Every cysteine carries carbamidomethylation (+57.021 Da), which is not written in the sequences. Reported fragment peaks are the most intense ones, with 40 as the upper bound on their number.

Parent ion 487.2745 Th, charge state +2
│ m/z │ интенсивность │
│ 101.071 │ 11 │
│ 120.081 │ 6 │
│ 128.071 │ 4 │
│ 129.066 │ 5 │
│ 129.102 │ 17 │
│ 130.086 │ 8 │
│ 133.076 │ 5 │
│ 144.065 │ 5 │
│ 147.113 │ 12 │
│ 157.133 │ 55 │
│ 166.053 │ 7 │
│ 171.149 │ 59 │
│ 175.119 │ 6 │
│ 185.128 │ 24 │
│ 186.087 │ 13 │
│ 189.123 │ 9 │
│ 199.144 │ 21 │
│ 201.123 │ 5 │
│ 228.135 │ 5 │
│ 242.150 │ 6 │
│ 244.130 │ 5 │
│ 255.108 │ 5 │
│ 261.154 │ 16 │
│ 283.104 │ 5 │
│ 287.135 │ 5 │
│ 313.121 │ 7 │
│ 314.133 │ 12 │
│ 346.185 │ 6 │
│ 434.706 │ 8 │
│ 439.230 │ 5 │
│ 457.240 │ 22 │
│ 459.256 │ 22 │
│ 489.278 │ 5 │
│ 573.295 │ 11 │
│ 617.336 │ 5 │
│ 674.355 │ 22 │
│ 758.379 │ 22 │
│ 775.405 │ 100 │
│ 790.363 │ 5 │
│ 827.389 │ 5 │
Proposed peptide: VVTGQVQSR (prob. 99%)
Modifications: none
Elemental formula: C40H72N14O14
Calculated mass: 972.5352 Da
Bonds covered: 5 of 8
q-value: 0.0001
Protein: Vitellogenin 3, phosvitinless isoform X1 (vtg3, A0AC58GPD5)
Location: 286-294
Species: Danio rerio
Observed mass: 972.534 Da
Interpreted peaks:
101.071 Q immonium
171.149 a2
175.119 y1
186.087 int. GQ
199.144 b2
201.123 int. VT
228.135 int. QV
287.135 int. TGQ
489.278 y4
617.336 y5
674.355 y6
758.379 y7-17
775.405 y7

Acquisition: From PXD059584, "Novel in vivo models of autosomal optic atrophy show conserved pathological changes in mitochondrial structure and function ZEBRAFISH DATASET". The analysed material came from Danio rerio. Sample details: material: larval heads. The protease used was trypsin. Which instrument? Q Exactive. Multiply charged fragments may be listed at their singly charged m/z, since the data were charge-deconvoluted.